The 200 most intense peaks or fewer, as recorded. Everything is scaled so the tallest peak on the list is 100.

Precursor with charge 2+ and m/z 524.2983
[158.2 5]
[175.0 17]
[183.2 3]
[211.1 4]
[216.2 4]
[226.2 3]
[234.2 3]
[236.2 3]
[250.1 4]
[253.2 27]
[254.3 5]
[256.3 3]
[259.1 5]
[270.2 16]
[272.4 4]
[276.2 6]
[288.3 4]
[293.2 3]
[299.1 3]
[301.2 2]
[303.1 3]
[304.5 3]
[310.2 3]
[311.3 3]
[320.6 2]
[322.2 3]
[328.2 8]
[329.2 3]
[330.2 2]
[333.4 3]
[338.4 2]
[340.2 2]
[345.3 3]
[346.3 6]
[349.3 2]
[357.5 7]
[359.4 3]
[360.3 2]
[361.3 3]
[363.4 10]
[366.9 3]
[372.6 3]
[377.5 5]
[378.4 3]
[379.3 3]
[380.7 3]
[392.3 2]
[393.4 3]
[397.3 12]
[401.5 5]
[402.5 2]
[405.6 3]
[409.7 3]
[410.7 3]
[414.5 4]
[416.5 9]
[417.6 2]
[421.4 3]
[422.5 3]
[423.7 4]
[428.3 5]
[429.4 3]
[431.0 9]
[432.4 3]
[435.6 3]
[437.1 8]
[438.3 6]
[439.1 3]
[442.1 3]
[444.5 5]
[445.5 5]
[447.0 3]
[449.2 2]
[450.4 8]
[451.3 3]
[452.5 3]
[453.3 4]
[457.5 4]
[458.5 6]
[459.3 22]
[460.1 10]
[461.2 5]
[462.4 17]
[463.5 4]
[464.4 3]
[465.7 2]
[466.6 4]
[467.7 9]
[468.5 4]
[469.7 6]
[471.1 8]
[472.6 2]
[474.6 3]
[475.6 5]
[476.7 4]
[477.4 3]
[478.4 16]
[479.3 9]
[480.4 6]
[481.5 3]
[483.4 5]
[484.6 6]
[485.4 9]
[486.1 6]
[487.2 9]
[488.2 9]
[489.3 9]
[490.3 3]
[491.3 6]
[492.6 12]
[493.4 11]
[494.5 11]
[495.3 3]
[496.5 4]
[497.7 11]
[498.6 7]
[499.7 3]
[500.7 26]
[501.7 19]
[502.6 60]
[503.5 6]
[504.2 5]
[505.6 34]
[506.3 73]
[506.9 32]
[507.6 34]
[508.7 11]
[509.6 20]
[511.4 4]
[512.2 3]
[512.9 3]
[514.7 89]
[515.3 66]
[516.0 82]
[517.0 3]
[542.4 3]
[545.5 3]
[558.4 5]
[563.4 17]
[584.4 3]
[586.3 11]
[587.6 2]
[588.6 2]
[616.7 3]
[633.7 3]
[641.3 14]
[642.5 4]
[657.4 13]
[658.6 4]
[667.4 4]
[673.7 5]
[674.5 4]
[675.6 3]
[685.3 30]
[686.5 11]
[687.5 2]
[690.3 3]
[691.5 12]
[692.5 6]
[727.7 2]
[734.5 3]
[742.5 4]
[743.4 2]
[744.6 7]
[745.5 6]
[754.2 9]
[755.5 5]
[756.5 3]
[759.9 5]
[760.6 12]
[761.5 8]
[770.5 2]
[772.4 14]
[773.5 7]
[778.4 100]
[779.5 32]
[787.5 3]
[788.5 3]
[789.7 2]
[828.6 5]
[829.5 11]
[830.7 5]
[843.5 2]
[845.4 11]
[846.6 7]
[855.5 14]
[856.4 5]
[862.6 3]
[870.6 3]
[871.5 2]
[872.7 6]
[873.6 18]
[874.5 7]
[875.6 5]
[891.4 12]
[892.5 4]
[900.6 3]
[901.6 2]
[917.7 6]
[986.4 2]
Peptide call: LRSQTVSTR
P(correct): 0.99
Calculated mass: 1046.5833 Da | Share of listed intensity explained: 26% | Cleavages seen: 7 of 8 | Precursor neutral mass: 1046.582 Da | Order not shown by the fragments: L1-R2
Peak annotations: y1+ 175.0, y2+ 276.2, y3+ 363.4, y4+ 462.4, y5+ 563.4, y6+ 691.5, y7+ 778.4, b2+ 270.2, b4+ 485.4, b5+ 586.3, b6+ 685.3, b7+ 772.4, b8+ 873.6, b2-NH3+ 253.2, b3-NH3+ 340.2, b8-H2O+ 855.5, precursor-H2O++ 515.3, y4+ 13C 463.5, b6+ 13C 686.5, y6+ 13C 692.5, b7+ 13C 773.5, y7+ 13C 779.5, b8+ 13C 874.5

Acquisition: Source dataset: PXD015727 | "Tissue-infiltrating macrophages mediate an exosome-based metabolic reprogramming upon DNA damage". The sample derives from Mus musculus. Serum-free BMDM media (24 h) concentrated with Amicon filters, 10% SDS-PAGE, lane cut into 16 slices, in-gel trypsin digestion; nLC-ESI-MS/MS on LTQ-Orbitrap XL with Easy nLC, C18 Reprosil column, water-acetonitrile gradient. Sample conditions: run type: fraction series; material: bone marrow-derived macrophage conditioned medium; medium: serum-free medium; time: 24 hours culture; extract: SDS-PAGE gel slices, in-gel trypsin digest. Protease for the digest: trypsin. Expect fragment mass errors of up to 0.5 m/z.